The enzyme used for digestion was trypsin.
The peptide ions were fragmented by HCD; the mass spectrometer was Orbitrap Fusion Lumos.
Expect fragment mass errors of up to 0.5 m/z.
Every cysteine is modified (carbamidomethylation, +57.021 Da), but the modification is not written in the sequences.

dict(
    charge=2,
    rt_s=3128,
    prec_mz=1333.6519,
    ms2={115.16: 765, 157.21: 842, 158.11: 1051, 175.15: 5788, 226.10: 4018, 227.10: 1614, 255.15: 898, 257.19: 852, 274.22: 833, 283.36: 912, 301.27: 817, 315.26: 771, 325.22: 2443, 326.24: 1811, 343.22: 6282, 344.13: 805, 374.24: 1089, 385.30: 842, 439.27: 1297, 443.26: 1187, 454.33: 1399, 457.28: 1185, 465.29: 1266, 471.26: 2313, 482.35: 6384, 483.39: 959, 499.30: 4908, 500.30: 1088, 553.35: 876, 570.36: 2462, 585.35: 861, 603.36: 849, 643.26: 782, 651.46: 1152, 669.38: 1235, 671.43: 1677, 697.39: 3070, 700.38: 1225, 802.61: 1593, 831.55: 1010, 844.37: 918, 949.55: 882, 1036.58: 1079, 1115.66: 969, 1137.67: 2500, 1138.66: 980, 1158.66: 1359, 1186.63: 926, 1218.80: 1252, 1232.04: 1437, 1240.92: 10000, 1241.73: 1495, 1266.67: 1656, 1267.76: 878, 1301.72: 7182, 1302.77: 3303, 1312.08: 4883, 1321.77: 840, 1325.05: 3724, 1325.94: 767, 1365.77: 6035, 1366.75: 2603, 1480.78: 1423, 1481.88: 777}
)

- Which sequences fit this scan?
  #1 ADRQPEFTQIDVETSFMTAPQVR, probability 99%

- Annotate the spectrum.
  175.15 (y(1)) | 274.22 (y(2)) | 499.30 (y(4)) | 570.36 (y(5)) | 671.43 (y(6)) | 802.61 (y(7)) | 949.55 (y(8)) | 1036.58 (y(9)) | 1137.67 (y(10)) | 1266.67 (y(11)) | 1365.77 (y(12)) | 1480.78 (y(13)) | 1240.92 (y(21)^2) | 343.22 (b(3)) | 471.26 (b(4)) | 697.39 (b(6)) | 844.37 (b(7)) | 1186.63 (b(10)) | 1301.72 (b(11)) | 651.46 (b(11)^2) | 157.21 (y(1)-18) | 158.11 (y(1)-17) | 257.19 (y(2)-17) | 385.30 (y(3)-17) | 482.35 (y(4)-17) | 553.35 (y(5)-17) | 325.22 (b(3)-18) | 454.33 (b(4)-17) | 315.26 (a(3)) | 443.26 (a(4)) | 669.38 (a(6)) | 1158.66 (a(10)) | 1325.05 (precursor-18^2) | 483.39 (y(4)-17 isotope) | 500.30 (y(4) isotope) | 1138.66 (y(10) isotope) | 1267.76 (y(11) isotope) | 1302.77 (b(11) isotope) | 1366.75 (y(12) isotope) | 1481.88 (y(13) isotope)

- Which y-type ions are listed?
  y1, y2, y4, y5, y6, y7, y8, y9, y10, y11, y12, y13 and y21.

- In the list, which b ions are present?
  b3, b4, b6, b7, b10 and b11.